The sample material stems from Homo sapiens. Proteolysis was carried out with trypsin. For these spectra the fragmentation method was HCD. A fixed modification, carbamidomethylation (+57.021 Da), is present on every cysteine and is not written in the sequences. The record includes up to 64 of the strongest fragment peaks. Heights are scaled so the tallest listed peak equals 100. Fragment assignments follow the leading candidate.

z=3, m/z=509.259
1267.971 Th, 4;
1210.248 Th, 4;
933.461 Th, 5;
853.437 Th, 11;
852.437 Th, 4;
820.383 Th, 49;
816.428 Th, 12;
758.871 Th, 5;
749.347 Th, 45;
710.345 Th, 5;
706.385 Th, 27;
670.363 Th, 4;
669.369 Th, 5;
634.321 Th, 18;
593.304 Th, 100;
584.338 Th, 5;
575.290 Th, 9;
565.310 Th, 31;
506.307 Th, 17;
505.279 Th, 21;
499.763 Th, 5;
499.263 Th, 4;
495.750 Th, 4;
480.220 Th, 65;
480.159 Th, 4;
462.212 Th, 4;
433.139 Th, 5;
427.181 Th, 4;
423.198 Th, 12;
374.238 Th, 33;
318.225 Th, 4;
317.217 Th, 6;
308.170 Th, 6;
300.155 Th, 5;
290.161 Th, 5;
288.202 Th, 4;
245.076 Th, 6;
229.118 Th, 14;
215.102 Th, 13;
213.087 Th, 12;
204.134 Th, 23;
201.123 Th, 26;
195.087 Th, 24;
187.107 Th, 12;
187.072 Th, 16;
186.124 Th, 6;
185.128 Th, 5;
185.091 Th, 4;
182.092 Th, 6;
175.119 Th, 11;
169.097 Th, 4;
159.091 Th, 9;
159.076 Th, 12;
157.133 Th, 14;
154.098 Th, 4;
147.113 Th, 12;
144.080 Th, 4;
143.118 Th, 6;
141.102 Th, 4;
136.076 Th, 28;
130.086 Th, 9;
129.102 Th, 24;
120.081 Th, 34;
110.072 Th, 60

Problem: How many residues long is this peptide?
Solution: 15 residues.

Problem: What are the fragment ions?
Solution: 147.113 y(1) +K, 204.134 y(2) +G, 317.217 y(3) +L, 374.238 y(4) +G, 505.279 y(5) +M, 634.321 y(6) +E, 749.347 y(7) +D, 820.383 y(8) +A, 933.461 y(9) +L, 195.087 b(2) +HG, 308.170 b(3) +L, 423.198 b(4) +N[Deamidated], 480.220 b(5) +G, 593.304 b(6) +I, 706.385 b(7) +L, 129.102 y(1)-18, 130.086 y(1)-17, 186.124 y(2)-18, 187.107 y(2)-17, 290.161 b(3)-18, 462.212 b(5)-18, 575.290 b(6)-18, 565.310 a(6), 157.133 LA-28 internal, 159.076 AD-28 internal, 185.128 LA internal, 187.072 AD internal, 201.123 LN[Deamidated]-28 internal, 229.118 LN[Deamidated] internal, 245.076 DE internal, 300.155 LAD internal, 433.139 DEMG internal, 110.072 Imm-H

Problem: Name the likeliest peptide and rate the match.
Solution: HGLN[Deamidated]GILADEMGLGK (near certain)

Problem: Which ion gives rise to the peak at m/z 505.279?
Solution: The ion observed at m/z 505.279 is y(5). It represents the last 5 residues (MGLGK), charge 1+.

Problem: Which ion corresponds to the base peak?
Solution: The m/z 593.304 peak is b(6), meaning the first 6 residues (HGLNGI), charge 1+.